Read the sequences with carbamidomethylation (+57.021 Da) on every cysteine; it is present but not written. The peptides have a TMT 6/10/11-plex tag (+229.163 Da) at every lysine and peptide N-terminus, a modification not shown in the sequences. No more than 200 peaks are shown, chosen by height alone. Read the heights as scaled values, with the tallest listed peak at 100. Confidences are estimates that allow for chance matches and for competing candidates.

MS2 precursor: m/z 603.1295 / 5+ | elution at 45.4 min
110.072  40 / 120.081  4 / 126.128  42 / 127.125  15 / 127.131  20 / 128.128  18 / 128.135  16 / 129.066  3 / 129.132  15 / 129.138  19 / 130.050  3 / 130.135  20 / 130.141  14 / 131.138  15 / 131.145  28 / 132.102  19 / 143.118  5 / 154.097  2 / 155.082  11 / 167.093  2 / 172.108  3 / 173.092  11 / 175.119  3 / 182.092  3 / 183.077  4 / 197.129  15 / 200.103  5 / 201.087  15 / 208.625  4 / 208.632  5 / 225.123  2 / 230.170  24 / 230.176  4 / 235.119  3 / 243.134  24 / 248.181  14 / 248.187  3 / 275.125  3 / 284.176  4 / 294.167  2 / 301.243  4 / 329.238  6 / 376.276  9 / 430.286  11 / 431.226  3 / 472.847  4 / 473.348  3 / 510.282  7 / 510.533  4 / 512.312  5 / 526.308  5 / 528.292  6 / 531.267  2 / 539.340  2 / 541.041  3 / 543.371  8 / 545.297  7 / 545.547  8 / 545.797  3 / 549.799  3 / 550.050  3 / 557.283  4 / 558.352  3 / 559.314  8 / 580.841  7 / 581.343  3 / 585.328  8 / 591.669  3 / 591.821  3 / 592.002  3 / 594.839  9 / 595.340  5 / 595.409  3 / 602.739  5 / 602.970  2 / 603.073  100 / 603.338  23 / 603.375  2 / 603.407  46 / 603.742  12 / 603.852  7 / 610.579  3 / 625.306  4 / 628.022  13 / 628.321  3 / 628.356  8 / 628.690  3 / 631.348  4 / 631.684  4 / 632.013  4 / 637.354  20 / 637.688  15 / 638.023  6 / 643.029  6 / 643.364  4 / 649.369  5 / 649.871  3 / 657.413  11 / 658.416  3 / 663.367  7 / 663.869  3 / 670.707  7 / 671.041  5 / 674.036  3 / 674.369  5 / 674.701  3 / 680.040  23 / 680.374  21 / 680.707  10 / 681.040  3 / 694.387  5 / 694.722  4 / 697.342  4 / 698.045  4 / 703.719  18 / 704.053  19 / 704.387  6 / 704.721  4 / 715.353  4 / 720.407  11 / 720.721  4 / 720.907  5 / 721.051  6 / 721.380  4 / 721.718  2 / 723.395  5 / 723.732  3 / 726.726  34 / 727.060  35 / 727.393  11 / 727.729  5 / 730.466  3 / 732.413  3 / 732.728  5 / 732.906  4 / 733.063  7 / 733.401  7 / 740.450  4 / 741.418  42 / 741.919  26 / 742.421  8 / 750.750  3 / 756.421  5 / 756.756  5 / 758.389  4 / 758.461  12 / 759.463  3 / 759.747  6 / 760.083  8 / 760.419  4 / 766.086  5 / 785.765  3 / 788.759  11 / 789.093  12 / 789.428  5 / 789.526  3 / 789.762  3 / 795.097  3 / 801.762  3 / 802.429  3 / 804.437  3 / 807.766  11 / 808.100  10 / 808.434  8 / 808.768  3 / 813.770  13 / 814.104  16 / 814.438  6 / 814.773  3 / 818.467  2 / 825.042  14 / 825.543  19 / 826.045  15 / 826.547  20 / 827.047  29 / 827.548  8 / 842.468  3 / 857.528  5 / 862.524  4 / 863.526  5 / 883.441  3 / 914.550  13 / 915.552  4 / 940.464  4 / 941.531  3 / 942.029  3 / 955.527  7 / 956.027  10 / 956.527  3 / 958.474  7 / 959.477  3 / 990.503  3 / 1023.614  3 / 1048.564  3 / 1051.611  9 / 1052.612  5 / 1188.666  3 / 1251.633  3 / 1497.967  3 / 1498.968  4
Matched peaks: 132.102: y1; 329.238: b1; 430.286: b2; 543.371: b3; 657.413: b4; 758.461: b5; 857.528: b6; 914.550: b7; 1051.611: b8; 526.308: b8 2+; 1188.666: b9; 594.839: b9 2+; 663.367: b10 2+; 741.418: b11 2+; 559.314: b13 3+; 591.669: b14 3+; 955.527: b15 2+; 637.354: b15 3+; 680.040: b16 3+; 703.719: b17 3+; 732.728: b18 3+; 813.770: b21 3+; 243.134: y2-H2O; 740.450: b5-H2O; 732.413: b11-H2O 2+; 732.906: b11-NH3 2+; 301.243: a1; 730.466: a5; 1023.614: a8; 431.226: internal HHR; 531.267: internal PPHQA; 557.283: internal PPPHQ; 628.321: internal PPPHQA; 110.072: H immonium; 230.170: tag ion; 126.128: tag reporter; 127.125: tag reporter; 127.131: tag reporter; 128.128: tag reporter; 128.135: tag reporter; 129.132: tag reporter; 129.138: tag reporter; 130.135: tag reporter; 130.141: tag reporter; 131.138: tag reporter; 131.145: tag reporter; 592.002: b14 3+ isotope; 595.340: b9 2+ isotope; 637.688: b15 3+ isotope; 638.023: b15 3+ 2nd isotope; 658.416: b4 isotope; 663.869: b10 2+ isotope; 680.374: b16 3+ isotope; 680.707: b16 3+ 2nd isotope; 681.040: b16 3+ 3rd isotope; 704.053: b17 3+ isotope; 704.387: b17 3+ 2nd isotope; 704.721: b17 3+ 3rd isotope; 733.063: b18 3+ isotope; 733.401: b18 3+ 2nd isotope; 741.919: b11 2+ isotope; 742.421: b11 2+ 2nd isotope; 759.463: b5 isotope; 814.104: b21 3+ isotope; 814.438: b21 3+ 2nd isotope; 814.773: b21 3+ 3rd isotope; 915.552: b7 isotope; 956.027: b15 2+ isotope; 956.527: b15 2+ 2nd isotope; 1052.612: b8 isotope
Matches:
  VTLNTVGHHHRPPPHQASVSGIQAEL 99%
Chemical formula: C129[13C]4H212N41[15N]O38 | Calculated monoisotopic mass: 3010.6052 Da | Explained intensity: 46% | Bonds covered: 19 of 25 | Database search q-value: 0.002 | Protein's organism: Homo sapiens | Termini: one end was not made by the enzyme

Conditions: Sample species: Homo sapiens. Conditions of this sample: run type: fraction series; material: cells; fraction: 8. The enzyme used for digestion was trypsin. Instrument = Q Exactive HF; fragmentation = HCD.